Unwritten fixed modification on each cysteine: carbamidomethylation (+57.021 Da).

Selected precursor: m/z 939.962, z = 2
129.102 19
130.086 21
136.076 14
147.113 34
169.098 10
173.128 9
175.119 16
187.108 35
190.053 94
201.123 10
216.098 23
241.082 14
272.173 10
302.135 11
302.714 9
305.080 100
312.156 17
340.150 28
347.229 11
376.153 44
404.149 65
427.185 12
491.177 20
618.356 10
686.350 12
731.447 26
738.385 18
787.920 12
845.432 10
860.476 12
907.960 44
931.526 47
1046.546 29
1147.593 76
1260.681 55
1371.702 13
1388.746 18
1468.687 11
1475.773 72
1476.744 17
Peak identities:
y1-H2O: 129.102
y1-NH3: 130.086
y1: 147.113
int VS-H2O: 169.098
int SL-CO: 173.128
int VS: 187.108
b1: 190.053
int SL: 201.123
int SQ: 216.098
b2-CH4SO: 241.082
int DVS: 302.135
b2: 305.080
b3-CH4SO: 340.150
y3: 347.229
a3: 376.153
b3: 404.149
b4-CH4SO: 427.185
b4: 491.177
y5: 618.356
y12-NH3++: 686.350
y6: 731.447
y13++: 738.385
y14++: 787.920
y15++: 845.432
y7: 860.476
precursor-CH4SO++: 907.960
y8: 931.526
y9: 1046.546
y10: 1147.593
y11: 1260.681
y12-NH3: 1371.702
y12: 1388.746
b13-CH4SO: 1468.687
y13: 1475.773
Likeliest peptide: (ac)-M(ox)DVSQLTDAELRDSLK [near certain]
Molecular formula: C77H131N21O31S | Calculated mass: 1877.9041 Da | Intensity explained: 93% | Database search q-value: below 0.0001 | Residues whose order the peaks leave open: R12-D13, S14-L15

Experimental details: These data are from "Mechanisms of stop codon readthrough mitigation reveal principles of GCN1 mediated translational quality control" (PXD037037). The study covers Caenorhabditis elegans and Homo sapiens. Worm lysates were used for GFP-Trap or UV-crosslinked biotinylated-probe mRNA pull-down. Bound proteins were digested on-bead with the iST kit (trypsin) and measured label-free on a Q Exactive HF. Proteins were digested with trypsin. Mass spectrometer: Q Exactive HF. Fragmentation method: HCD.